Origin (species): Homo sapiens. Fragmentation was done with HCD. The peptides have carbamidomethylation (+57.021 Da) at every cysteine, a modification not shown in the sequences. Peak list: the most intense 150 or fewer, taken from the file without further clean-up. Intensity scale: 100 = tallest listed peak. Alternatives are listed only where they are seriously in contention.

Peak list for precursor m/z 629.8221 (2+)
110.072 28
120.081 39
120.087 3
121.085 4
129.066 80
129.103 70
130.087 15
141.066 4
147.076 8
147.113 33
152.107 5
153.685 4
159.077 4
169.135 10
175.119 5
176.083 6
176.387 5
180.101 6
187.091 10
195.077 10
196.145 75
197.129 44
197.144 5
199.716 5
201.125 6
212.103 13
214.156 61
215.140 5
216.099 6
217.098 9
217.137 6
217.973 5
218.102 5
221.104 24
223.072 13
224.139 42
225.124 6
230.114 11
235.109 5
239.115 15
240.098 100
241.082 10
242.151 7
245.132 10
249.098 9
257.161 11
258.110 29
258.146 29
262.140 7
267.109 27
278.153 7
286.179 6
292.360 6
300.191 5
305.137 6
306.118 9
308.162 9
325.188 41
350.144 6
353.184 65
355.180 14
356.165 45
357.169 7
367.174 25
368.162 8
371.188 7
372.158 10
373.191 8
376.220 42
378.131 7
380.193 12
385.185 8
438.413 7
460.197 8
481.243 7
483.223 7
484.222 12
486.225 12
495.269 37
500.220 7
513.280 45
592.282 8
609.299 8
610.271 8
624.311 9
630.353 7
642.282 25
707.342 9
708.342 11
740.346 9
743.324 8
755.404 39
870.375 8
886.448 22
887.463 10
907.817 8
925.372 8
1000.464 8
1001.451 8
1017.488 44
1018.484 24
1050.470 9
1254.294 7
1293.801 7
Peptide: QIMMLEHTQK (prob. 90%)
Modified residues: none | Error: +6.9 ppm | Backbone bonds with an ion: 6 of 9 | Protein: Guanylate-binding protein 6 (GBP6, Q6ZN66) | Order not shown by the fragments: Q1-I2, L5-E6, T8-Q9
Peak identities: 129.103 is y1-H2O, 214.156 is a2, 513.280 is y4, 356.165 is b3-NH3, 1017.488 is y8, 376.220 is y3, 224.139 is b2-H2O, 755.404 is y6, 495.269 is y4-H2O, 147.113 is y1, 258.146 is y2-NH3, 110.072 is immonium H, 367.174 is internal HTQ, 1018.484 is y8+i, 886.448 is y7, 130.087 is y1-NH3, 355.180 is b3-H2O, 486.225 is b4-H2O, 484.222 is b8-NH3(2+), 380.193 is internal LEH, 257.161 is y2-H2O, 624.311 is y5-H2O, 373.191 is b3, 1000.464 is y8-NH3, 242.151 is b2, 481.243 is internal LEHT, 357.169 is b3-NH3+i, 225.124 is b2-NH3